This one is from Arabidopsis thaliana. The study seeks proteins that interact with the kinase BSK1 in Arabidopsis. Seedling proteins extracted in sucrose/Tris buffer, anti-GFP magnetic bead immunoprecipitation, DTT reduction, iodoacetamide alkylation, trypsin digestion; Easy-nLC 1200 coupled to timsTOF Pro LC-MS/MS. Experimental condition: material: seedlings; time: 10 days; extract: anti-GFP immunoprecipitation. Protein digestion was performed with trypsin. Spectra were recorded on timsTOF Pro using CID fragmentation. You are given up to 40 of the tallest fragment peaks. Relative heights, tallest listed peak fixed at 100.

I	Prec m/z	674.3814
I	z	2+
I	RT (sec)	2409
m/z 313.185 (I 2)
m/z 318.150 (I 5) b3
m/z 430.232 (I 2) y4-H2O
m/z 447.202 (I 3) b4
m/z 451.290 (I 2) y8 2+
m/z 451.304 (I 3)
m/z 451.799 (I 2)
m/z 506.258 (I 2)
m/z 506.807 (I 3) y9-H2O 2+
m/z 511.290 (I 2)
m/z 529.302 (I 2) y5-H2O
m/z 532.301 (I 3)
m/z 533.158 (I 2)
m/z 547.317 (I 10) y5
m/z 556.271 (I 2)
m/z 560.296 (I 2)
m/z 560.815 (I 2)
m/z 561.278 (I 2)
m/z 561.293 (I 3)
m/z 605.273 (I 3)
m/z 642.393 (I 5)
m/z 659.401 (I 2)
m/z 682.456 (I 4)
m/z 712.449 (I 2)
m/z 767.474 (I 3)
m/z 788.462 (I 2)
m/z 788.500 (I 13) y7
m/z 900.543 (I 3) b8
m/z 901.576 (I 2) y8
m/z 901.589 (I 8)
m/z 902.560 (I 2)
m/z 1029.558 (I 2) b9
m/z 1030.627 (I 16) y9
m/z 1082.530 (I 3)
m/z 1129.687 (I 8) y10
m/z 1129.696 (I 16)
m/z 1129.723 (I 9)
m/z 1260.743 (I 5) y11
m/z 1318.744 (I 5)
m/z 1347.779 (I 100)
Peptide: SMVELLKVETAK
Confidence: 99%
Mods: none | Formula: C59H106N14O19S | Theoretical neutral mass: 1346.7479 Da | Error: +0.2 ppm | Share of listed intensity explained: 29% | Bond coverage: 8 of 11